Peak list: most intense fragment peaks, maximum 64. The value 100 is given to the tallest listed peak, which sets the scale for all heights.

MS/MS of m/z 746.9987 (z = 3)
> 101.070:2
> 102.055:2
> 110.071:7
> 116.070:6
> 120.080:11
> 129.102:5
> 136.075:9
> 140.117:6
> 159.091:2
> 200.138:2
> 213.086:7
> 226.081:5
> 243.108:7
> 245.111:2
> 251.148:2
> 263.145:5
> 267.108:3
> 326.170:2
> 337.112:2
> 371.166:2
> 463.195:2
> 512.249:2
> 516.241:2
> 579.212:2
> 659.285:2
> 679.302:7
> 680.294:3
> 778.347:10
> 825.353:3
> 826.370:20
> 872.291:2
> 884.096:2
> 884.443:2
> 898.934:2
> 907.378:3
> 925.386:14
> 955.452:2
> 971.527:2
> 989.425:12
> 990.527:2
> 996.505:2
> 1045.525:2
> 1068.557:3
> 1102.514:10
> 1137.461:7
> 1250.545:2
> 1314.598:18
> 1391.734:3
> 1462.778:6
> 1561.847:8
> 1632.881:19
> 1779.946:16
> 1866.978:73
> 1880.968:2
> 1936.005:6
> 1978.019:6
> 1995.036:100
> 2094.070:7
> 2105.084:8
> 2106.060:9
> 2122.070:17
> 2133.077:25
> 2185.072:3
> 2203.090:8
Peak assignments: y2 +PE at 245.111 | y4 +RD at 516.241 | y5 +Y at 679.302 | y6 +F at 826.370 | y7 +Y at 989.425 | y8 +L at 1102.514 | y10 +PD at 1314.598 | b2 +EH at 267.108 | b6 at 778.347 | b7 +M[Oxidation] at 925.386 | b7(2+) at 463.195 | b9 +PD at 1137.461 | b10 +L at 1250.545 | b7-H2O at 907.378 | a1 at 102.055 | int. PDL at 326.170 | int. PWEV at 512.249 | int. PWEVM[Oxidation] at 659.285 | imm H at 110.071 | imm F at 120.080 | imm Y at 136.075 | imm W at 159.091
Candidates, best first:
1. EHPWEVM[Oxidation]PDLYFYRDPE (confidence 99%)
Modifications: oxidation on M7
Monoisotopic mass: 2237.9728 Da
Mass error: +0.7 ppm
Observed mass: 2237.974 Da
Apparently also in the isolation window: NQQSFAVARTYTLVREAWP [z=3] - y1 at 116.070 | b2 at 243.108 | b3 at 371.166 | y8 at 971.527 | y11 at 1391.734 | y12 at 1462.778 | y13 at 1561.847 | y14 at 1632.881 | y15 at 1779.946 | y16 at 1866.978 | b17 at 1936.005 | y17 at 1995.036 | b18 at 2122.070

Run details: This one is from Bos taurus. No enzymatic digestion preceded the measurement of these peptides.